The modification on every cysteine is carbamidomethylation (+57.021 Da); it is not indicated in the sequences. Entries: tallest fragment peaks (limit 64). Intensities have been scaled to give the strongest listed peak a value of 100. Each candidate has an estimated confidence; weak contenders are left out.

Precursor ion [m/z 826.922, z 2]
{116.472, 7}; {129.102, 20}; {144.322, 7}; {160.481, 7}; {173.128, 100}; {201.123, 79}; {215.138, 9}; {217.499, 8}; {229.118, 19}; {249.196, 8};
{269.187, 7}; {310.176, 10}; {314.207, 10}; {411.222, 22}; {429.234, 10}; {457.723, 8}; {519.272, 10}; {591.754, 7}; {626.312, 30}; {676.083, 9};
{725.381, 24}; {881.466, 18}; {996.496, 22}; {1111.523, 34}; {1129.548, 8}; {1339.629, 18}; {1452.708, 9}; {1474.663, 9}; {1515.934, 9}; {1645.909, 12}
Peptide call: SILDLDDGVVSQTYK
Estimated probability: 99%
Monoisotopic mass: 1651.8305 Da | Backbone bonds with an ion: 10 of 14 | Taxon: Sparus aurata
Explained peaks: y1-H2O = 129.10, a2 = 173.13, b2 = 201.12, int. LD = 229.12, y2 = 310.18, b3 = 314.21, y3 = 411.22, b4 = 429.23, y5 = 626.31, y6 = 725.38, y8 = 881.47, y9 = 996.50, y10 = 1111.52, y12 = 1339.63, y13 = 1452.71

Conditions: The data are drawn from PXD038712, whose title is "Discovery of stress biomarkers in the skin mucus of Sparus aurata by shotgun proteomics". Sample organism: Sparus aurata. Conditions of this sample: material: skin mucus; treatment: hypoxia. The digesting enzyme was trypsin. Spectra from Q Exactive.